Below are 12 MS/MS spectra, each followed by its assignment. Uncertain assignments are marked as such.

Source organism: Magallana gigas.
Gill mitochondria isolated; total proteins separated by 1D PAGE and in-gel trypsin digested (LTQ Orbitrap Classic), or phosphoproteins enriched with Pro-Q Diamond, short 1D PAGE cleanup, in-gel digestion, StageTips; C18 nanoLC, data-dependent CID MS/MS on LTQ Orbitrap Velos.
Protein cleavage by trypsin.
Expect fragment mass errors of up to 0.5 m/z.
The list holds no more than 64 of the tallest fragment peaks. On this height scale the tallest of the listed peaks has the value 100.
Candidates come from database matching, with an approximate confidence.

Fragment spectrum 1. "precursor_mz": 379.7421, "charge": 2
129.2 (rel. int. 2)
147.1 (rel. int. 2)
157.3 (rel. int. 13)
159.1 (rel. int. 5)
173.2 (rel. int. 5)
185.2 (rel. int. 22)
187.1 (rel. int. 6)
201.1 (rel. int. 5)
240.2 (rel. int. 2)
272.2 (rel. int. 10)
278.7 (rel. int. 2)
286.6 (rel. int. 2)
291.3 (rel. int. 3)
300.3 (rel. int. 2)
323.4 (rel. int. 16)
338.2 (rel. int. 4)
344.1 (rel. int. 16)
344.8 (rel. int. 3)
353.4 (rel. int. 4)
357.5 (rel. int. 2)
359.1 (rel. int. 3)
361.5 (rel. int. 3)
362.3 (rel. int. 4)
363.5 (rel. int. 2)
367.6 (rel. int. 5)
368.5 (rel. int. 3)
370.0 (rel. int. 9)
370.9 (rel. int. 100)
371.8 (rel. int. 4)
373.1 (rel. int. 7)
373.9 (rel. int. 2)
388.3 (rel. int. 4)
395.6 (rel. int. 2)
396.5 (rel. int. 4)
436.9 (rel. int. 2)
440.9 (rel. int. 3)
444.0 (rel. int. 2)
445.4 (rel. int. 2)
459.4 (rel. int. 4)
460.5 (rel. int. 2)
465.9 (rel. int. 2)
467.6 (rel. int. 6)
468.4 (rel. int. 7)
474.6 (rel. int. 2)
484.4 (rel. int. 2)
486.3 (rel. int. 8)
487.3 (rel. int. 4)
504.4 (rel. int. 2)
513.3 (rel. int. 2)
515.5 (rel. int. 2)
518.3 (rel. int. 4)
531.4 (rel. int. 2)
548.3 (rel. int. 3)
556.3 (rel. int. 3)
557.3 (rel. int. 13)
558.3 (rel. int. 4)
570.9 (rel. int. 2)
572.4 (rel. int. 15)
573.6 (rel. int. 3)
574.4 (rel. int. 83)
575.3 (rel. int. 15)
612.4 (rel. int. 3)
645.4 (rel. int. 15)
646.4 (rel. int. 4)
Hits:
  LASVLQK	90%
Cleavages seen: 6 of 6 | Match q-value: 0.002
Explained peaks: 147.1 (y1) | 157.3 (a2) | 185.2 (b2) | 272.2 (b3) | 323.4 (y6^2) | 370.9 (precursor-18^2) | 388.3 (y3) | 484.4 (b5) | 556.3 (y5-18) | 557.3 (y5-17) | 558.3 (y5-17 isotope) | 574.4 (y5) | 575.3 (y5 isotope) | 612.4 (b6) | 645.4 (y6) | 646.4 (y6 isotope)

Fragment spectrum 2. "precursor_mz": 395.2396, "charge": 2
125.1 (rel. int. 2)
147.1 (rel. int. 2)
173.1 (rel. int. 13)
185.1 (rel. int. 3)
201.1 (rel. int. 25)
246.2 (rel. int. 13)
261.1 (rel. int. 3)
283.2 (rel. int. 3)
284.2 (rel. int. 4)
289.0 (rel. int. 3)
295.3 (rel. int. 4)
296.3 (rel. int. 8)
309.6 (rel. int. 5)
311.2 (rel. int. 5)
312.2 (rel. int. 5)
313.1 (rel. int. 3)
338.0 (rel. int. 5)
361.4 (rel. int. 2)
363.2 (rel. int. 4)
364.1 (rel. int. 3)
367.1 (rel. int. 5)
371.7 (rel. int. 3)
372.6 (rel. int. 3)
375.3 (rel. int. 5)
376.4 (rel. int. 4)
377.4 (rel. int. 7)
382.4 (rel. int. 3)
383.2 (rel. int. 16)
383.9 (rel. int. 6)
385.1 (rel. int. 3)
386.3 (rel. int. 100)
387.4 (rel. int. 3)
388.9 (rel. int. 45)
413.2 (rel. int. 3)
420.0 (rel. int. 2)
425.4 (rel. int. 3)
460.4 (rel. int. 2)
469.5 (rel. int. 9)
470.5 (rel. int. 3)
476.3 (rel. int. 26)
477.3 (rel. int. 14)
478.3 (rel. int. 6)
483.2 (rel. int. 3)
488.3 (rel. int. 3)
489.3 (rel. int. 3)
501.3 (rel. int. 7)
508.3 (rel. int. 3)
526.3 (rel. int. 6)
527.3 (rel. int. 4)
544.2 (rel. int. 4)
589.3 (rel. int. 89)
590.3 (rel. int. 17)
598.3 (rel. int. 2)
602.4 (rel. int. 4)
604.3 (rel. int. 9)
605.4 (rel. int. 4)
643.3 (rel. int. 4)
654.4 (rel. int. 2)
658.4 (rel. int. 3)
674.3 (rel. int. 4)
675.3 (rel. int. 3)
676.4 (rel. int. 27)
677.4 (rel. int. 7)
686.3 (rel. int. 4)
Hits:
  LSLTEVK	95%
Cleavages seen: 6 of 6 | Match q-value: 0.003
Explained peaks: 147.1 (y1) | 173.1 (a2) | 201.1 (b2) | 246.2 (y2) | 296.3 (b3-18) | 375.3 (y3) | 386.3 (precursor-18^2) | 476.3 (y4) | 526.3 (b5-18) | 544.2 (b5) | 589.3 (y5) | 590.3 (y5 isotope) | 643.3 (b6) | 658.4 (y6-18) | 676.4 (y6) | 677.4 (y6 isotope)

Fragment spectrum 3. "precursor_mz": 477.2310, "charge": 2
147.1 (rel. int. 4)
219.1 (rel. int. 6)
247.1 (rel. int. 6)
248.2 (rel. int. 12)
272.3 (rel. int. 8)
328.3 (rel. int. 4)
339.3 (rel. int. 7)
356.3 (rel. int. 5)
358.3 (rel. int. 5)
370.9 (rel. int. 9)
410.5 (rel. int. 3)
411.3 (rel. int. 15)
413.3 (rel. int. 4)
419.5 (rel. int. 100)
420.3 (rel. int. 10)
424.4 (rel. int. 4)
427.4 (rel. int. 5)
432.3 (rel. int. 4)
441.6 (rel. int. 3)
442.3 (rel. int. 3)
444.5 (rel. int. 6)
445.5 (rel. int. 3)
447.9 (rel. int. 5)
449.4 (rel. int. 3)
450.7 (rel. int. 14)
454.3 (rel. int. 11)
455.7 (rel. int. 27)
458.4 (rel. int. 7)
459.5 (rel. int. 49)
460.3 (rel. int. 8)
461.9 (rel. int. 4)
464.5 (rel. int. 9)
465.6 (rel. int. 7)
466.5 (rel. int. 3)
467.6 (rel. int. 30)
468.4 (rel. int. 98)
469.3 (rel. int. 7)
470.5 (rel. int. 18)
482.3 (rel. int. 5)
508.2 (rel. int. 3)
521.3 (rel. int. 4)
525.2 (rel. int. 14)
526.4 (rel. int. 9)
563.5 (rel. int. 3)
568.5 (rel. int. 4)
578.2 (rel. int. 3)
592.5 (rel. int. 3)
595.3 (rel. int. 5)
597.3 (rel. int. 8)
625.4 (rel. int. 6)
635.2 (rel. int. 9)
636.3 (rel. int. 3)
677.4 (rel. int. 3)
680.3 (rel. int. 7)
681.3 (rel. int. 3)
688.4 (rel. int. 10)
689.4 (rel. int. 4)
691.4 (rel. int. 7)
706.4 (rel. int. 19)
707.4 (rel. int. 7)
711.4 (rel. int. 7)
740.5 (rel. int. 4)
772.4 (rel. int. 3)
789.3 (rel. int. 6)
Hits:
  ELNDAYTK	95%
Cleavages seen: 6 of 7 | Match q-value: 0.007
Explained peaks: 147.1 (y1) | 248.2 (y2) | 339.3 (b3-18) | 411.3 (y3) | 454.3 (b4-18) | 468.4 (precursor-18^2) | 482.3 (y4) | 525.2 (b5-18) | 597.3 (y5) | 688.4 (b6-18) | 706.4 (b6) | 707.4 (b6 isotope) | 711.4 (y6)

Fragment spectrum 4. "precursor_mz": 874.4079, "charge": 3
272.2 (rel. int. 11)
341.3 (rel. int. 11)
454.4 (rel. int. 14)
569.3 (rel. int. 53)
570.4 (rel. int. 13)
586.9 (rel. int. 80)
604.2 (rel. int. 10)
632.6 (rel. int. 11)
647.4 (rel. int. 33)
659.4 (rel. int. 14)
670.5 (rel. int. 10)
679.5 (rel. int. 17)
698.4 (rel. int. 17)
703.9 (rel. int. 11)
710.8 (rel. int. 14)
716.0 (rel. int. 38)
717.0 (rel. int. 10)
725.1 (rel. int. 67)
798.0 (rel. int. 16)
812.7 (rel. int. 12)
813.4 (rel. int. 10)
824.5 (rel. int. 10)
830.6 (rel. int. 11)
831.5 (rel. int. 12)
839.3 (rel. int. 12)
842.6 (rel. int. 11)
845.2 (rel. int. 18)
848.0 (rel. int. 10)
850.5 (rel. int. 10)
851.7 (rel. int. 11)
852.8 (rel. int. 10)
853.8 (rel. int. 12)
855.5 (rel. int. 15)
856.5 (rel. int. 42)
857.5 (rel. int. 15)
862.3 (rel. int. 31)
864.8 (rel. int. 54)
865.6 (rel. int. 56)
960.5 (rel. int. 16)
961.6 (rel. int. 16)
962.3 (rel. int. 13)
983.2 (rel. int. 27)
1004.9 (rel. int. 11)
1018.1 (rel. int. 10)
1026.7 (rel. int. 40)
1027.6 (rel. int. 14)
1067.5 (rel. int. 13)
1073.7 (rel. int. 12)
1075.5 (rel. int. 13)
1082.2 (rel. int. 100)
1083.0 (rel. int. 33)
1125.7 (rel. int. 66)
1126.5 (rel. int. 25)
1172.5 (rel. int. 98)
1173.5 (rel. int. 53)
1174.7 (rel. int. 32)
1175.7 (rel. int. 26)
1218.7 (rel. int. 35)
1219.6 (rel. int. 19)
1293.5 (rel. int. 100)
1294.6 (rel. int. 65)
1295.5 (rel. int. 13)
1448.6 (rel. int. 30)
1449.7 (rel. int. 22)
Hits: no peptide assigned

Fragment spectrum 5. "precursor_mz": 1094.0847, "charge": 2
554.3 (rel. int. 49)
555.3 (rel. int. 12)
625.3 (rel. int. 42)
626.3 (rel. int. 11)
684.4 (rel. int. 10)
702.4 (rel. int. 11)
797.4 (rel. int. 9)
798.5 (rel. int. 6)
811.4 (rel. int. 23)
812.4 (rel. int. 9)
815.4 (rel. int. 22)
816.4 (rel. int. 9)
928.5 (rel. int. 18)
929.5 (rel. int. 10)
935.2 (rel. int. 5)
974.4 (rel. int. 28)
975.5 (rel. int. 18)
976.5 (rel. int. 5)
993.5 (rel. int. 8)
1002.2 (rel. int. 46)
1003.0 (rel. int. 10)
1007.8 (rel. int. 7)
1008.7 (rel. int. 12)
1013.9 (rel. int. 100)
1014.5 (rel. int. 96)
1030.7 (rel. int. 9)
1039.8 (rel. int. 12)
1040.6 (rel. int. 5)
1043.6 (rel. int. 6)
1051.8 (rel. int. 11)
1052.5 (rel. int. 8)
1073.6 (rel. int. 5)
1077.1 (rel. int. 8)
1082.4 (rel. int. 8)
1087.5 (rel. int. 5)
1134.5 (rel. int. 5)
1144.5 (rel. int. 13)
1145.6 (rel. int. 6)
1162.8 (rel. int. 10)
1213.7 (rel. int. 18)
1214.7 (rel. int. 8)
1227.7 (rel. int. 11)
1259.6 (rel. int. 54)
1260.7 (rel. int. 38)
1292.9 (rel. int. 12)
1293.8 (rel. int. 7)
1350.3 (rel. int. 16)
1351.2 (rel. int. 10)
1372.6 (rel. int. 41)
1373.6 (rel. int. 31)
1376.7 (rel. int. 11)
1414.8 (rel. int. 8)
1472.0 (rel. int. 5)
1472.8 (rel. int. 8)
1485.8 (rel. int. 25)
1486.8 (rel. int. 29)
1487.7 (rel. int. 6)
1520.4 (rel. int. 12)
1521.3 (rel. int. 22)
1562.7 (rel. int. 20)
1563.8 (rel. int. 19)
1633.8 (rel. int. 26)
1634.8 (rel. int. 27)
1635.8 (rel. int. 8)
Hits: none found

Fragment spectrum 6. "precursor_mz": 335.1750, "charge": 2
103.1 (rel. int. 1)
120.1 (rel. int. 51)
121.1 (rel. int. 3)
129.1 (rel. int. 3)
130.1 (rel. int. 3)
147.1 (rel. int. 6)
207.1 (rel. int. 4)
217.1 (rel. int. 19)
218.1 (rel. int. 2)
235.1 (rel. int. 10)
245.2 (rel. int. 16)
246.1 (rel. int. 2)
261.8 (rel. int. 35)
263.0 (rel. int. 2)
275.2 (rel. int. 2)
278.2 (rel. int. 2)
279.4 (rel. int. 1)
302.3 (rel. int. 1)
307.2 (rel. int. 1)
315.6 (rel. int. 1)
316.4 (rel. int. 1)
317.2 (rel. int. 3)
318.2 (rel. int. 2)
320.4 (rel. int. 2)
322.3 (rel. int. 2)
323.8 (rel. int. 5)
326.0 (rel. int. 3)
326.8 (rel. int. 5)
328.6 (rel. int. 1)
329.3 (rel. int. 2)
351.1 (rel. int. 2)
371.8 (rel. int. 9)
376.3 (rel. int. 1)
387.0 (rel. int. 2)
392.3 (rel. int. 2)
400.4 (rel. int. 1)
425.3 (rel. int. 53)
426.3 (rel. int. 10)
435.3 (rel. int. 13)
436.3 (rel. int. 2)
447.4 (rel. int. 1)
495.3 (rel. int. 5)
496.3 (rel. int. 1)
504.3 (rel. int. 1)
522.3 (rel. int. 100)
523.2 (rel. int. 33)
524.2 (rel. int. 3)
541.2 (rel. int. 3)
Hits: no peptide assigned

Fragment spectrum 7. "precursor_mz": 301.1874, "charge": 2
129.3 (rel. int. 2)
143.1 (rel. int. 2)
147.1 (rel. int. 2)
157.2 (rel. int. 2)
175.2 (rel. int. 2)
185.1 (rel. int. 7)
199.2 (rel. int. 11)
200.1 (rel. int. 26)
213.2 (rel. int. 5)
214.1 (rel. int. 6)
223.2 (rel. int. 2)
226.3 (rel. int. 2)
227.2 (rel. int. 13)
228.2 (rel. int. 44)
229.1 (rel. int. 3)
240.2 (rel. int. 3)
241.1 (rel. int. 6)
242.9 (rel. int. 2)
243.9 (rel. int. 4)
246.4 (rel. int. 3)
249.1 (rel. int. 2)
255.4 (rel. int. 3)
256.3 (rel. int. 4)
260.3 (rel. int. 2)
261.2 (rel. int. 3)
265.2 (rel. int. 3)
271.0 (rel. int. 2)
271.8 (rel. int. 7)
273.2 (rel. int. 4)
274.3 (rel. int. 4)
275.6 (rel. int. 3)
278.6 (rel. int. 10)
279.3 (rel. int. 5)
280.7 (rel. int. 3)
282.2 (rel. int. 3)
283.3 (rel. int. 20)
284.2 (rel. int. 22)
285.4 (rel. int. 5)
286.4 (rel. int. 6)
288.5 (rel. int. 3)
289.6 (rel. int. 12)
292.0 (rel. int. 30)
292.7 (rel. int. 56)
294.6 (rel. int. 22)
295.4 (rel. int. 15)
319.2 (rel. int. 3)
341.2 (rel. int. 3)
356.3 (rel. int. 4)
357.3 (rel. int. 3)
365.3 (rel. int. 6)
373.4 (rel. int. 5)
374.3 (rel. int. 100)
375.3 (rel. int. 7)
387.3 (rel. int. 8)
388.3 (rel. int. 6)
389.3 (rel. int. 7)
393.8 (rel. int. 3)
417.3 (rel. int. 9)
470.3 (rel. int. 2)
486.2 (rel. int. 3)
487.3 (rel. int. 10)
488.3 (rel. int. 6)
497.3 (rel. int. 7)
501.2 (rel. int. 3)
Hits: none found

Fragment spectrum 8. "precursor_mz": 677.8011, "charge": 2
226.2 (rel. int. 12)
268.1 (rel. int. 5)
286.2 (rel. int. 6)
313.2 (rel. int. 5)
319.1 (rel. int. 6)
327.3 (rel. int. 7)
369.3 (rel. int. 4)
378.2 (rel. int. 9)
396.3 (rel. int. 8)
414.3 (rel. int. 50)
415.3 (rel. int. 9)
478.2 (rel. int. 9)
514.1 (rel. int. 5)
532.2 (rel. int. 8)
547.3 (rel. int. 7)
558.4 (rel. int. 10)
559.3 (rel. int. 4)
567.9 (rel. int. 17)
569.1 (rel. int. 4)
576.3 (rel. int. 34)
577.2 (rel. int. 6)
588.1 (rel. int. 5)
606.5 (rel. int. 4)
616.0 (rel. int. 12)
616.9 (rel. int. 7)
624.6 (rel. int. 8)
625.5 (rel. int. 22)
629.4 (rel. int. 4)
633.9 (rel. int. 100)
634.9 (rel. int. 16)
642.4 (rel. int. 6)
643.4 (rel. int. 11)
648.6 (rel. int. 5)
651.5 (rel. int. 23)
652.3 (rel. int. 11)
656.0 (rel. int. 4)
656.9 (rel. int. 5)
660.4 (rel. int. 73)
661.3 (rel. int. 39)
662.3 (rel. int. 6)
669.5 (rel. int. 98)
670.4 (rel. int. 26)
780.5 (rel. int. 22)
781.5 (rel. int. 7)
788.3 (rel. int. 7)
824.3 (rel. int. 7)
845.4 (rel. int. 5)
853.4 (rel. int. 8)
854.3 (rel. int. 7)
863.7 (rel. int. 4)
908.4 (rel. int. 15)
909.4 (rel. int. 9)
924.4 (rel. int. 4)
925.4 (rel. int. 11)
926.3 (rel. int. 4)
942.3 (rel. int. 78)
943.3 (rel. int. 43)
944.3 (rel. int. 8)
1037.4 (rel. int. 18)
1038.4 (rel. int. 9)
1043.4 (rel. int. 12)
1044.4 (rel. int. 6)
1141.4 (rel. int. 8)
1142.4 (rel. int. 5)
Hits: no peptide assigned

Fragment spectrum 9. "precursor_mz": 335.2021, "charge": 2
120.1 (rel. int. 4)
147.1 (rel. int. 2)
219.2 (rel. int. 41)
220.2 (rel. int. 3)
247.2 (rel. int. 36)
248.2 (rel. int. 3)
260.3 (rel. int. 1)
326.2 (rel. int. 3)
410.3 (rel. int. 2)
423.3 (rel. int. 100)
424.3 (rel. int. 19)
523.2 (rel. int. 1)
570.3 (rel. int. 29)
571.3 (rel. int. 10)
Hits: no confident match

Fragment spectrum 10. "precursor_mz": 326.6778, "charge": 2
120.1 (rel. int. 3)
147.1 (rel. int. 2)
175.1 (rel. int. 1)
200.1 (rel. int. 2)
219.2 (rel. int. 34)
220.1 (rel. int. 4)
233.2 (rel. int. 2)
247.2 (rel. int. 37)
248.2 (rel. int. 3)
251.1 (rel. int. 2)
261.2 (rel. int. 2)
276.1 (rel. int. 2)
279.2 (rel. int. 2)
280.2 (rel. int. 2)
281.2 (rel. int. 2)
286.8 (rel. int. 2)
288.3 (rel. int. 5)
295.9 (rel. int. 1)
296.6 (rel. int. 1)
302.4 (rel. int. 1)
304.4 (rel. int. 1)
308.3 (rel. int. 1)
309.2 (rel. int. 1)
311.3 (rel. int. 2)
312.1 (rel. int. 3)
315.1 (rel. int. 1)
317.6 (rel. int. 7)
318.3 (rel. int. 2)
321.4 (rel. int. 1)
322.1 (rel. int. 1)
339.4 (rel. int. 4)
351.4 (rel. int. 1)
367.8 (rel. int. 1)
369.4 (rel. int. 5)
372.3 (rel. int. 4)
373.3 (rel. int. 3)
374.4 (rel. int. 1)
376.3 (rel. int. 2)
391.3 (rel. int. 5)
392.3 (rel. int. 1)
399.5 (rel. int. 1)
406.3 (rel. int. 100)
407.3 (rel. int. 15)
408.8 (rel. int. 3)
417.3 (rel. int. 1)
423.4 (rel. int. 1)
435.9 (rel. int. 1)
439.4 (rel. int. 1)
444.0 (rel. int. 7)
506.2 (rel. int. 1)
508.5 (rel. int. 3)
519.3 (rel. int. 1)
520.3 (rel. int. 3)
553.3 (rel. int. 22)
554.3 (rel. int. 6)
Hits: no peptide assigned

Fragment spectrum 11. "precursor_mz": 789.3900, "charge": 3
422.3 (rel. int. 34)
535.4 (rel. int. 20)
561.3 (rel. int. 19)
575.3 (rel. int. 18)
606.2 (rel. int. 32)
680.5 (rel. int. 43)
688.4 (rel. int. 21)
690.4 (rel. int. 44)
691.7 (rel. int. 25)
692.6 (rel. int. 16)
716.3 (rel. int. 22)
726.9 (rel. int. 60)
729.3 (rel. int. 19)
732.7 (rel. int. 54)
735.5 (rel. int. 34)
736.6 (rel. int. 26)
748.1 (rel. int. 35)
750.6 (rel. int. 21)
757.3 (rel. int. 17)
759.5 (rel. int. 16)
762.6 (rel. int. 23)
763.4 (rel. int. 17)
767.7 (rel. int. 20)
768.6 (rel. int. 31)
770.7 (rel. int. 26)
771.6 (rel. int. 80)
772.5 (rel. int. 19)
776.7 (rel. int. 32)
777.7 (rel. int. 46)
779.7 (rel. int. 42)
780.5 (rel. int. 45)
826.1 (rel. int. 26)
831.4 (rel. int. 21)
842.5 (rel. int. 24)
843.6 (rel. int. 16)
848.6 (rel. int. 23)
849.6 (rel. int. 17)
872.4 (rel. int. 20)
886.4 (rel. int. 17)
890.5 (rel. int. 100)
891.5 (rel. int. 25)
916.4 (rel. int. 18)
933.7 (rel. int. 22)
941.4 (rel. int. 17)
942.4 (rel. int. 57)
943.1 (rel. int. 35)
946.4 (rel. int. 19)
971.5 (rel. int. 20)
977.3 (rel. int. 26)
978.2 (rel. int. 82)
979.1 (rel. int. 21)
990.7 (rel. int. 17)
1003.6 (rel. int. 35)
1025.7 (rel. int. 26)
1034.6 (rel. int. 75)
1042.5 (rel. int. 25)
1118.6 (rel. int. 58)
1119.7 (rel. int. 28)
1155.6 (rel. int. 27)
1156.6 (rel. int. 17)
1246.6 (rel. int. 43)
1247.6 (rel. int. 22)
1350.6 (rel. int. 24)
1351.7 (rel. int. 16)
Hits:
  GIQLASDWLLSHVDDPTLDDR	75%
  anything else	25%
Explained peaks: 690.4 (y18^3) | 716.3 (y6) | 748.1 (y13^2) | 759.5 (b14-18^2) | 768.6 (b14^2) | 770.7 (y20^3) | 826.1 (b15^2) | 831.4 (y7) | 942.4 (y16^2) | 946.4 (y8) | 978.2 (y17^2) | 1025.7 (y18-18^2) | 1034.6 (y18^2)

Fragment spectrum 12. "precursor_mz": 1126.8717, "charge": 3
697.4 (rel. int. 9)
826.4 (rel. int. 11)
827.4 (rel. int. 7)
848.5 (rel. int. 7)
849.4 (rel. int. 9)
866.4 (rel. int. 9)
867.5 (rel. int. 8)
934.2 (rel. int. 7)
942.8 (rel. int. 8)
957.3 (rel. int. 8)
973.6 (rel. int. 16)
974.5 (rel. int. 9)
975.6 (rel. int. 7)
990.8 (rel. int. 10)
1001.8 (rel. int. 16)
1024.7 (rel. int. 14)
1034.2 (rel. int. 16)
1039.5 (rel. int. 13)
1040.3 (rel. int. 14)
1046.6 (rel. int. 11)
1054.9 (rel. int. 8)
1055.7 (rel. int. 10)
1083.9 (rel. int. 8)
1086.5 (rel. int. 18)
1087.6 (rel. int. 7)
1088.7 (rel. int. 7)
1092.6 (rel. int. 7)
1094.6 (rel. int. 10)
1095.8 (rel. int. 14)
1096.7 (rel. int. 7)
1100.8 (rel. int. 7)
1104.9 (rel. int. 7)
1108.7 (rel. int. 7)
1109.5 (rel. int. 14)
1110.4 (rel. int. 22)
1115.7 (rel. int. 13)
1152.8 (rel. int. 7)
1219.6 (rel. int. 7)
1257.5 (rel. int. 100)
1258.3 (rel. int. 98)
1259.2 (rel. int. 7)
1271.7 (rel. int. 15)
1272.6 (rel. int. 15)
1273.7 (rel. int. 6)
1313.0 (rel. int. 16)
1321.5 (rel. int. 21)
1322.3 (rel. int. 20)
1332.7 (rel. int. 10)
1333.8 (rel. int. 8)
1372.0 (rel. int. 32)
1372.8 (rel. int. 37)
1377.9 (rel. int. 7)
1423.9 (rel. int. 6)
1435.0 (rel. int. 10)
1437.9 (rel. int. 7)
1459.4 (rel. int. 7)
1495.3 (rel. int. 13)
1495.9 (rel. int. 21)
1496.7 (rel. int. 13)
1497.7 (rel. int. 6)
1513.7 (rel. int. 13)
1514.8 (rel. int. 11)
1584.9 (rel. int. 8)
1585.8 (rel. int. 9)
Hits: unassigned